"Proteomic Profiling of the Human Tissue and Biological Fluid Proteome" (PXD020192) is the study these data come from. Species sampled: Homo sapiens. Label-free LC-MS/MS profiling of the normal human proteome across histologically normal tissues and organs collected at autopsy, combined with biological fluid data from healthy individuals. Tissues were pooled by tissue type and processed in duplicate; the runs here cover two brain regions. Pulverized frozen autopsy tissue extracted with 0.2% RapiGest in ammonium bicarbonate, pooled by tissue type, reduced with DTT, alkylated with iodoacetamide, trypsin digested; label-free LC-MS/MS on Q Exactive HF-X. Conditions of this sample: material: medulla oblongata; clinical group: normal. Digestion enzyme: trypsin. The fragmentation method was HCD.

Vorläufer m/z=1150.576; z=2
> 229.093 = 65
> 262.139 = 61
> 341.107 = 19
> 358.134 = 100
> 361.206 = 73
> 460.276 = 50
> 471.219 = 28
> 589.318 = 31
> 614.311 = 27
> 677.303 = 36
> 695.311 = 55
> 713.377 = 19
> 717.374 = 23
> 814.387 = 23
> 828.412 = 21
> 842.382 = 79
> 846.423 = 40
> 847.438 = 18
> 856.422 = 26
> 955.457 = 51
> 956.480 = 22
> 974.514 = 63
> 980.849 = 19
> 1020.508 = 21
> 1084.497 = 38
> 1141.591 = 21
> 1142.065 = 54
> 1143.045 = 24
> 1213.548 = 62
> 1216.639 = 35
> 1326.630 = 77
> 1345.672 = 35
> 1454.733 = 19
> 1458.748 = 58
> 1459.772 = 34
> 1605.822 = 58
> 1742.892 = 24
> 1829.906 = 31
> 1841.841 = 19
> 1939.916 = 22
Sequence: NNELSHFLEEIKEQEVVDK, 0.99
Mods: none
Theoretical neutral mass: 2299.1332 Da
Share of listed intensity explained: 86%
Bond coverage: 16 of 18
Protein match: Protein S100-B (S100B, P04271)
Location: 38-56
Taxon: Homo sapiens
Neutral mass: 2299.137 Da
Peak assignments:
> 229.093 = 65 <b2>
> 262.139 = 61 <y2>
> 341.107 = 19 <b3-17>
> 358.134 = 100 <b3>
> 361.206 = 73 <y3>
> 460.276 = 50 <y4>
> 471.219 = 28 <b4>
> 589.318 = 31 <y5>
> 614.311 = 27 <n/a>
> 677.303 = 36 <b6-18>
> 695.311 = 55 <b6>
> 713.377 = 19 <n/a>
> 717.374 = 23 <y6>
> 814.387 = 23 <a7>
> 828.412 = 21 <y7-18>
> 842.382 = 79 <b7>
> 846.423 = 40 <y7>
> 847.438 = 18 <n/a>
> 856.422 = 26 <b14^2>
> 955.457 = 51 <b8>
> 956.480 = 22 <n/a>
> 974.514 = 63 <y8>
> 980.849 = 19 <n/a>
> 1020.508 = 21 <n/a>
> 1084.497 = 38 <b9>
> 1141.591 = 21 <n/a>
> 1142.065 = 54 <prec-17^2>
> 1143.045 = 24 <n/a>
> 1213.548 = 62 <b10>
> 1216.639 = 35 <y10>
> 1326.630 = 77 <b11>
> 1345.672 = 35 <y11>
> 1454.733 = 19 <b12>
> 1458.748 = 58 <y12>
> 1459.772 = 34 <n/a>
> 1605.822 = 58 <y13>
> 1742.892 = 24 <y14>
> 1829.906 = 31 <y15>
> 1841.841 = 19 <n/a>
> 1939.916 = 22 <b16>